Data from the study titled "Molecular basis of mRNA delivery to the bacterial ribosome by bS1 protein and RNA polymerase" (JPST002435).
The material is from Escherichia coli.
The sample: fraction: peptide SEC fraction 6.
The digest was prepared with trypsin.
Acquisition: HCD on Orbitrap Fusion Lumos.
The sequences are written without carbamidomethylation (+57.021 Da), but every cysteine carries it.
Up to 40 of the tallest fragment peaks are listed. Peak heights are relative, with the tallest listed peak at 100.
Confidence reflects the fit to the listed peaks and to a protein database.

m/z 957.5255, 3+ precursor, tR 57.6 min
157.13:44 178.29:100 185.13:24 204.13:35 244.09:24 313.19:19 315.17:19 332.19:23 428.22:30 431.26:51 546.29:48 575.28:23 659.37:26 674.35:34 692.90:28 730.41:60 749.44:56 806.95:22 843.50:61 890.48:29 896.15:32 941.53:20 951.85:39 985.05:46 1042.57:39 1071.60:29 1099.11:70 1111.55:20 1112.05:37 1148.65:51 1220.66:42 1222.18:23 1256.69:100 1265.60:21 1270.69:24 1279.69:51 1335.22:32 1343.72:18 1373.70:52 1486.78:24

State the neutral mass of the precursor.
Computed: 2869.555 Da. Method: (m/z − 1.00728) × 3.

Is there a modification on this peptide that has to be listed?
No, nothing to report.

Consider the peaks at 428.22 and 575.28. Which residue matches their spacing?
The gap is 147.06, which matches phenylalanine (F), residue mass 147.07.

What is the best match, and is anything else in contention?
1. ALQDFVIDKIDDLKGQDIIALDVQGK (prob. 99%)

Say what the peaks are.
1256.69 (y12), 1099.11 (y20²⁺), 843.50 (y8), 730.41 (y7), 749.44 (y14²⁺), 1373.70 (b12), 1279.69 (y23²⁺), 431.26 (y4), 1148.65 (y21²⁺), 546.29 (y5), 985.05 (y18²⁺), 157.13 (a2), 1220.66 (b22²⁺), 951.85 (precursor-NH3³⁺), 1042.57 (y19²⁺), 204.13 (y2), 674.35 (b6), 1335.22 (y24-NH3²⁺), 896.15 (y24³⁺), 428.22 (b4), 1071.60 (y10), 692.90 (y13²⁺), 659.37 (y6), 1486.78 (b13), 1270.69 (y23-H2O²⁺), 185.13 (b2), 244.09 (int QD), 332.19 (y3), 1222.18 (y22²⁺), 575.28 (b5), 806.95 (y15²⁺), 313.19 (b3), 315.17 (y3-NH3), 1343.72 (y24²⁺)